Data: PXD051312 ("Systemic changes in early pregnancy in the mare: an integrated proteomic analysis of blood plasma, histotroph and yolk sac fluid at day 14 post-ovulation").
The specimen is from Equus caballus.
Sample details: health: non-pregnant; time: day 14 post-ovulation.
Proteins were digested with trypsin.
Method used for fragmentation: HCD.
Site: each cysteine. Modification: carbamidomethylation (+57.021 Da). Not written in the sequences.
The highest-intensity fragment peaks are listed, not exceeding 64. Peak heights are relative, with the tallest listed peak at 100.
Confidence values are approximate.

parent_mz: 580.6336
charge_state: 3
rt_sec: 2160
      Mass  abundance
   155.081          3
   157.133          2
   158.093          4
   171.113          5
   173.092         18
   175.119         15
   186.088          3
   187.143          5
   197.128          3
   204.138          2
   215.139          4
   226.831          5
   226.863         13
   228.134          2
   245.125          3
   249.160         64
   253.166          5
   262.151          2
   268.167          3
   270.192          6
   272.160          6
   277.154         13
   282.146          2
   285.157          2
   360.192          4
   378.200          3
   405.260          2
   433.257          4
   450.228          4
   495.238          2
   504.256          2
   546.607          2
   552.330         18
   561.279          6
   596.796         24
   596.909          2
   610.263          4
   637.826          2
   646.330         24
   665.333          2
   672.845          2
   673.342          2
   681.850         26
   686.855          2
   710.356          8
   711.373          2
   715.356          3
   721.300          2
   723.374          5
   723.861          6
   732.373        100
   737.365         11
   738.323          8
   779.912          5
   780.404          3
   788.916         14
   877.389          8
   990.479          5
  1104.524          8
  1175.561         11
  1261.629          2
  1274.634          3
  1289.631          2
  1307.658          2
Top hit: YLTAVANLRQCSTSR 99%
Modifications: only the fixed ones
Chemical formula: C72H122N24O24S
Matched intensity: 82%
Bond coverage: 12 of 14
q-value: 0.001
From protein: Serotransferrin (TF, P27425)
Residues: 682-696
Neutral mass: 1738.879 Da
Residues the ladder does not order: L8-R9, S12-T13
Matched peaks:
155.081,internal-TA-18
158.093,y1-17
171.113,internal-AV
173.092,internal-TA
175.119,y1
186.088,internal-AN
187.143,internal-LT-28
197.128,internal-LT-18
215.139,internal-LT
228.134,internal-NL
245.125,y2-17
249.160,a2
262.151,y2
270.192,internal-LR
272.160,internal-TAV
277.154,b2
285.157,internal-VAN
360.192,b3-18
378.200,b3
450.228,y4
504.256,y8^2
561.279,y9^2
596.796,y10^2
610.263,y5
646.330,y11^2
672.845,y12-18^2
673.342,y12-17^2
681.850,y12^2
721.300,y6-17
723.374,y13-18^2
723.861,y13-17^2
732.373,y13^2
738.323,y6
779.912,y14-18^2
780.404,y14-17^2
788.916,y14^2
877.389,y7-17
990.479,y8-17
1104.524,y9-17
1175.561,y10-17
1274.634,y11-17